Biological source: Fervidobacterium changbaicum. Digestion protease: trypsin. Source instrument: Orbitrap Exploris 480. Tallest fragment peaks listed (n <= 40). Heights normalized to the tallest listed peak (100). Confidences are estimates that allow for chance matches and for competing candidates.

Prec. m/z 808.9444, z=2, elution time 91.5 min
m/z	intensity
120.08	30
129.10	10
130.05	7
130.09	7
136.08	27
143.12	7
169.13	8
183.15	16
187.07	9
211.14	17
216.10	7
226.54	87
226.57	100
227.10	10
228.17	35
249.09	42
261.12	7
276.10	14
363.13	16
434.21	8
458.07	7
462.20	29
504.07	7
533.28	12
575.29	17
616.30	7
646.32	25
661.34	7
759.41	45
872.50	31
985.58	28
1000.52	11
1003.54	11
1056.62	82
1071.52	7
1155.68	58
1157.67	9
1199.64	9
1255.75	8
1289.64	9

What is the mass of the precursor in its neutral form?
From (m/z − 1.00728) × 2 we get 1615.874 Da.

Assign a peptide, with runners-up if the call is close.
* M[+15.9949]TNVVALILAGGQGTR: confident

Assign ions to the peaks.
575.29 is y6, 646.32 is y7, 759.41 is y8, 872.50 is y9, 985.58 is y10, 1056.62 is y11, 1155.68 is y12, 249.09 is b2, 363.13 is b3, 462.20 is b4, 434.21 is a4, 216.10 is int(TN)

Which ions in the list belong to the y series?
y6, y7, y8, y9, y10, y11 and y12.

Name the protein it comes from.
Glucose-1-phosphate adenylyltransferase (glgC, A0AAE6CEI2), residues 1 to 16.

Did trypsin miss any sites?
Missed cleavages: none.